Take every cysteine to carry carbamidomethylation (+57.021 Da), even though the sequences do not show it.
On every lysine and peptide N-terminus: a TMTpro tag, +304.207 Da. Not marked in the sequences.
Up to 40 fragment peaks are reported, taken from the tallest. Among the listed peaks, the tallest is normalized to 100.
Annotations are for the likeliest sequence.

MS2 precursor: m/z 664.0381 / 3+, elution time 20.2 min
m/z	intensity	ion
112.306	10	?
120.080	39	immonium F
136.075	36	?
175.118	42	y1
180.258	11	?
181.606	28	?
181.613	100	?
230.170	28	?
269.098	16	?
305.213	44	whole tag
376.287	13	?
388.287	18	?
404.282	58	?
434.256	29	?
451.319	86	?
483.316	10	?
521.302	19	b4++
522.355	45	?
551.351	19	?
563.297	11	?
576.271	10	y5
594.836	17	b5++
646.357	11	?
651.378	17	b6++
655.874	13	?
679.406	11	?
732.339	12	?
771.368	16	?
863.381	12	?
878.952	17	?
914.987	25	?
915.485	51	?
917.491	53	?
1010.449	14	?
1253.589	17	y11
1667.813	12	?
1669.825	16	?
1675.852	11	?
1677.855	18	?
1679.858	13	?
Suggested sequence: KGSCFLINTADR
Probability correct: 99%
Runners-up: none
Molecular formula: C74[13C]14H146N20[15N]4O25S
Matched intensity: 20%
Species: Homo sapiens
Observed mass: 1989.092 Da
Order not shown by the fragments: G2-C4, N8-D11

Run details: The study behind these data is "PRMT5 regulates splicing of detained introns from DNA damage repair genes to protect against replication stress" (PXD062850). Material from Homo sapiens was analysed. Recorded for this sample: material: Merkel cell carcinoma cells. Digestion protease: trypsin. Peptides were fragmented with HCD and the spectra were recorded on Orbitrap Eclipse.